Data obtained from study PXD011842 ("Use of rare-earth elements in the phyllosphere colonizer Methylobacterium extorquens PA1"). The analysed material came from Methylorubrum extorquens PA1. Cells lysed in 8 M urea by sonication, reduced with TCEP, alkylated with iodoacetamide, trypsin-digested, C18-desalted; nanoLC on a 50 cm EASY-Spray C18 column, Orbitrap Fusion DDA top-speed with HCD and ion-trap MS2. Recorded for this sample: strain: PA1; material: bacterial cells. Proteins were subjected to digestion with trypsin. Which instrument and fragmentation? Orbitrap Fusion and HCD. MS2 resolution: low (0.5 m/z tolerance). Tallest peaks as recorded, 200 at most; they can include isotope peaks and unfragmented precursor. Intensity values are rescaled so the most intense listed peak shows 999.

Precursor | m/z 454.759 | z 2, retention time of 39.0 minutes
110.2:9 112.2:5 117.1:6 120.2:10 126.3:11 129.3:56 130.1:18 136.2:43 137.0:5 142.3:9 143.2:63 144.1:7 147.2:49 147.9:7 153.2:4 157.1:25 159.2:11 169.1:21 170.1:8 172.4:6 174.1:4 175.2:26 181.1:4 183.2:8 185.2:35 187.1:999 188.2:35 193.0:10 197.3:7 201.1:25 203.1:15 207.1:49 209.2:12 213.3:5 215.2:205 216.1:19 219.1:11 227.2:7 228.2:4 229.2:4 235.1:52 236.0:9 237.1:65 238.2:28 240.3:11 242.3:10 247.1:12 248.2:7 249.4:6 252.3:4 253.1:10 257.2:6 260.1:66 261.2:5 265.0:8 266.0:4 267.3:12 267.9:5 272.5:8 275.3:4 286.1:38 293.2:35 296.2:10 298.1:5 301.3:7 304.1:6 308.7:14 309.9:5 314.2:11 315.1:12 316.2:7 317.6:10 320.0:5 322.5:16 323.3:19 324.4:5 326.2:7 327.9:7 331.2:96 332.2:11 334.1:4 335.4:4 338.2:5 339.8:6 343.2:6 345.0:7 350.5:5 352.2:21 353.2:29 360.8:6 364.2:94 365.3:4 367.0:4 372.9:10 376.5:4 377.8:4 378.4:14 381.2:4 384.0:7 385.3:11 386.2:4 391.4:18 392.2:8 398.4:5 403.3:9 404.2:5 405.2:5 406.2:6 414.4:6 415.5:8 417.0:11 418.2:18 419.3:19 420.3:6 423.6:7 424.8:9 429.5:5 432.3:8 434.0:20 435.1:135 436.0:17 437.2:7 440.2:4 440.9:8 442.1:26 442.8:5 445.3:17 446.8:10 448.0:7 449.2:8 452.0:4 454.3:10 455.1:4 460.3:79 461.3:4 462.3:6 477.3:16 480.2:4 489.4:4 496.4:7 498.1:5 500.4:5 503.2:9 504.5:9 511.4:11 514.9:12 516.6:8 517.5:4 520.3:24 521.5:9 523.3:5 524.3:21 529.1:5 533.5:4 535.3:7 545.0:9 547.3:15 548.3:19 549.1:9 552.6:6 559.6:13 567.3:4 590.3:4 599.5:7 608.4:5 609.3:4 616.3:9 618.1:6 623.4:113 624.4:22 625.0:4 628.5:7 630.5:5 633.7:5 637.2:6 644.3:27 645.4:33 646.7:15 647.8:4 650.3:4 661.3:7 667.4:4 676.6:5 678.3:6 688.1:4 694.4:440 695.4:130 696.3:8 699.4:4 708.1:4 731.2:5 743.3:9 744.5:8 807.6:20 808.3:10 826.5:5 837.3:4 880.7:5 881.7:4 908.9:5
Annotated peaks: [(136.2, "Imm-Y"), (147.2, "y1"), (187.1, "a2"), (215.2, "b2"), (260.1, "y2"), (286.1, "b3"), (331.2, "y3"), (460.3, "y4"), (461.3, "y4 isotope"), (623.4, "y5"), (624.4, "y5 isotope"), (694.4, "y6"), (695.4, "y6 isotope"), (807.6, "y7")]
ID: TLAYEALK
Confidence in the match: almost certain, 99%
Close rivals: none in contention
Elemental formula: C42H69N9O13; Bond coverage: 7 of 7; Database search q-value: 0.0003